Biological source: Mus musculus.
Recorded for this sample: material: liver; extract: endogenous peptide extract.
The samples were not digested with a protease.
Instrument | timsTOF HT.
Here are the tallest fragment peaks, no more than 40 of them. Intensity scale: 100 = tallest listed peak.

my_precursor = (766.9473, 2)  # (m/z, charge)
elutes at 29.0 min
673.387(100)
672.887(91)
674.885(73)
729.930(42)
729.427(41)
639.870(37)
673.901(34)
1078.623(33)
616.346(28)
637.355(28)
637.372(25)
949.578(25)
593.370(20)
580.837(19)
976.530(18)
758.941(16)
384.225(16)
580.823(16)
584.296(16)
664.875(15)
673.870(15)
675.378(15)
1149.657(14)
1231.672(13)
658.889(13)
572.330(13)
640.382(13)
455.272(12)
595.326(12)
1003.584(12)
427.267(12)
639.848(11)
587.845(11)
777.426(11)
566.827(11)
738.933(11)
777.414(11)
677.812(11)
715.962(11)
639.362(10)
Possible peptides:
1. AIAQAESLRYKLLG - 99%
Chemical formula: C69H117N19O20
Calculated monoisotopic mass: 1531.8722 Da
Precursor error: +5.1 ppm
Explained intensity: 57%
Order not shown by the fragments: A1-I2, S7-R9, Y10-K11
Peak assignments: y5 = 593.37, y8 = 949.58, y9 = 1078.62, y10 = 1149.66, y11(2+) = 639.36, y12(2+) = 674.89, b4 = 384.23, b6 = 584.30, b11 = 1231.67, b11(2+) = 616.35, b12(2+) = 672.89, b13(2+) = 729.43, y10-NH3(2+) = 566.83, b12(2+) isotope = 673.39, b13(2+) isotope = 729.93